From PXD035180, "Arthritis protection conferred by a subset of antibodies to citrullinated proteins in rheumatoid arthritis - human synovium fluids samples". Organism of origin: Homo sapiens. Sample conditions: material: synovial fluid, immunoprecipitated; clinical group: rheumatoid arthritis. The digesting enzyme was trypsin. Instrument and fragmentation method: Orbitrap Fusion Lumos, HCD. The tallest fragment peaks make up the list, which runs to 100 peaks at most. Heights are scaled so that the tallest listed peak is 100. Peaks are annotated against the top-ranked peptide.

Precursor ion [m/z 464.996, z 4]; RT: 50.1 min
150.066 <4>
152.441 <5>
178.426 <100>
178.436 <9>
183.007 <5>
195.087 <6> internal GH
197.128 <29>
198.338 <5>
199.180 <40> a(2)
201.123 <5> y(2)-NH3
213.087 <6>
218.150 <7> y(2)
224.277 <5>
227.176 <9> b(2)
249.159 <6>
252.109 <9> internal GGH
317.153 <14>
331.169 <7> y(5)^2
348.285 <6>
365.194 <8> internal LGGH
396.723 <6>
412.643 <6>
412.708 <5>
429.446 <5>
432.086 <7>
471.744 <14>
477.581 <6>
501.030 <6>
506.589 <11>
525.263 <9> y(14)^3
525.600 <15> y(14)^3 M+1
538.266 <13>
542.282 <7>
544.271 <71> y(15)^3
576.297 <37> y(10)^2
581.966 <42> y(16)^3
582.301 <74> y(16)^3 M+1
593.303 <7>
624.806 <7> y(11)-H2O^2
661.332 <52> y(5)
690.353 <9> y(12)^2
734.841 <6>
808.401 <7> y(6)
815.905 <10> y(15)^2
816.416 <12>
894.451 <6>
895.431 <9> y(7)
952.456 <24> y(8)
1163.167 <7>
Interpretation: ILGGHLDAKGSFPW[+31.9898]QAK
Probability: 85%
Other possibilities: something else [15%]
Molecular formula: C85H129N23O24; Monoisotopic mass: 1855.9581 Da; Explained intensity: 59%; Cleavages seen: 10 of 16; Observed mass: 1855.955 Da; Residues the ladder does not order: G4-H5, L6-D7, A8-K9, P13-Q15, A16-K17